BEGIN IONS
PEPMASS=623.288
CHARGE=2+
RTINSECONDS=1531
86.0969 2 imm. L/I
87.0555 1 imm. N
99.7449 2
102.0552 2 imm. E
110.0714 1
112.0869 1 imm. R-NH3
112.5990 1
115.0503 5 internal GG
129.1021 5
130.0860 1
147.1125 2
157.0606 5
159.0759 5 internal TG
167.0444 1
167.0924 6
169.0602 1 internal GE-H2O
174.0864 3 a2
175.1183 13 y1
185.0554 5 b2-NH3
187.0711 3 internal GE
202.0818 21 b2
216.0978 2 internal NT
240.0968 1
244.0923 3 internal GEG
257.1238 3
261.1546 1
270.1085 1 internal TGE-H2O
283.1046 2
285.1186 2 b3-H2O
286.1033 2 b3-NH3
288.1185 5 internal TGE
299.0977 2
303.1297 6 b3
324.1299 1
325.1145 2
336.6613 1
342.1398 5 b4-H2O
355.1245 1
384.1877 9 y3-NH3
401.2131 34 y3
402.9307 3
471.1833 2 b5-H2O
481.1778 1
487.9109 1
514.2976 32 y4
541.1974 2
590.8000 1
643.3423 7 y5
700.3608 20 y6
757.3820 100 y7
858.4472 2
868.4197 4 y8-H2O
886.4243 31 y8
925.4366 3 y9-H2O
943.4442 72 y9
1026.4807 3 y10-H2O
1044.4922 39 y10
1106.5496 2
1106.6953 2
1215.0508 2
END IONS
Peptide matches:
1. SNTGEGGELPER, 0.99
Formula: C49H80N16O22
Calculated mass: 1244.5633 Da
Explained intensity: 89%
Bonds covered: 9 of 11
Residues whose order the peaks leave open: S1-N2, P10-E11

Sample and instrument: The biological source of the sample is Schistosoma mansoni. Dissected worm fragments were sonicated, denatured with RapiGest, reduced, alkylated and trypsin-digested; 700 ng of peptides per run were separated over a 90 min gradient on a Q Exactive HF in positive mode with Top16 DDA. Conditions of this sample: material: esophageal fragment of adult worm; time: adult, 45 days after mouse infection. Digestion of the proteins employed trypsin. Note that the instrument was Q Exactive HF.